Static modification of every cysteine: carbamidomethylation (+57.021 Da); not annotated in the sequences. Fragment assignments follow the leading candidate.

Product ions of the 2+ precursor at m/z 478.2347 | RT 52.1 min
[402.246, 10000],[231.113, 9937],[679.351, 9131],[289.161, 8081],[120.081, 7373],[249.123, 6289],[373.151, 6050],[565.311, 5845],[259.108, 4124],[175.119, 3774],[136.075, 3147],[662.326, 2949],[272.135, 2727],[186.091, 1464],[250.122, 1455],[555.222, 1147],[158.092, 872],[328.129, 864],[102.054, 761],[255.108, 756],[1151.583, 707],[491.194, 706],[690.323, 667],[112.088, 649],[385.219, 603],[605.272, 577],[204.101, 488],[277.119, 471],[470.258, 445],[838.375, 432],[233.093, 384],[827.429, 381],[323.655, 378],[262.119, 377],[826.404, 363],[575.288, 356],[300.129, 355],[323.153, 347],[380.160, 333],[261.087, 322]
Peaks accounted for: y1 +R = 175.119, y2 +N = 289.161, y3 +L = 402.246, y4 +Y = 565.311, y5 +N = 679.351, b2 +EF = 277.119, y1-17 = 158.092, y2-17 = 272.135, y3-17 = 385.219, y5-17 = 662.326, b2-18 = 259.108, b3-18 = 373.151, a1 = 102.054, a2 = 249.123, int(FN) = 262.119, imm(R-17) = 112.088, imm(F) = 120.081, imm(Y) = 136.075
Best candidate: EFNYLNR, confident
Molecular formula: C43H62N12O13
Precursor mass error: -1.1 ppm
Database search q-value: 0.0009
From protein: Male fertility factor kl3 (kl-3, A8Y5B7)
Position in protein: 1380-1386
Neutral mass: 954.455 Da

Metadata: The sample comes from Drosophila melanogaster. Proteomic analysis of sperm isolated from seminal vesicles of Drosophila melanogaster males to expand the sperm proteome. Sperm came from 7-day-old virgin and mated males, about 300 males pooled per replicate, with two biological replicates per condition planned. Sample conditions: strain: w1118; material: sperm from seminal vesicles; time: 7 days old; medium: cornmeal medium. The proteins were cleaved with trypsin. MS used: Q Exactive.